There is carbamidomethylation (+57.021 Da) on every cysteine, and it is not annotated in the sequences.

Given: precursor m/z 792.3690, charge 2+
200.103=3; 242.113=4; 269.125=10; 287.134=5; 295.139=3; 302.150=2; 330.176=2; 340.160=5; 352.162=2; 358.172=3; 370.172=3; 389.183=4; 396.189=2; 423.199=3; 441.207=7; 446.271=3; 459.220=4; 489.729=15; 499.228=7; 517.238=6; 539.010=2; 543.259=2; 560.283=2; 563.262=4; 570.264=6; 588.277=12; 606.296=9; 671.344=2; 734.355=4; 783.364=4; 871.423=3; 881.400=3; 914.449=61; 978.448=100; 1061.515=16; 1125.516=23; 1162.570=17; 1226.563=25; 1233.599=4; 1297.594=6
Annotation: 446.27 = y(4), 734.36 = y(6), 881.40 = y(7), 441.21 = y(7)++, 489.73 = y(8)++, 1125.52 = y(9), 563.26 = y(9)++, 1226.56 = y(10), 1297.59 = y(11), 200.10 = b(3), 287.13 = b(4), 358.17 = b(5), 459.22 = b(6), 606.30 = b(7), 978.45 = b(10), 914.45 = y(8)-CH4SO, 1061.52 = y(9)-CH4SO, 1162.57 = y(10)-CH4SO, 1233.60 = y(11)-CH4SO, 269.13 = b(4)-H2O, 340.16 = b(5)-H2O, 588.28 = b(7)-H2O, 330.18 = a(5), 783.36 = precursor-H2O++
ID: AGASATFPM[Oxidation]QCSALR
ID confidence: very high, 99%
Alternatives: -
Theoretical neutral mass: 1582.7232 Da
Precursor mass error: +0.2 ppm
Intensity explained: 87%
Precursor neutral mass: 1582.723 Da
Order not fixed by the main ion series: A1-A3, S12-R15

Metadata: The specimen is from Homo sapiens. Experimental condition: material: exosomes (extracellular vesicles) from AML blasts; clinical group: acute myeloid leukemia; method: LC-MS/MS, Q Exactive. Peptide fragmentation: HCD.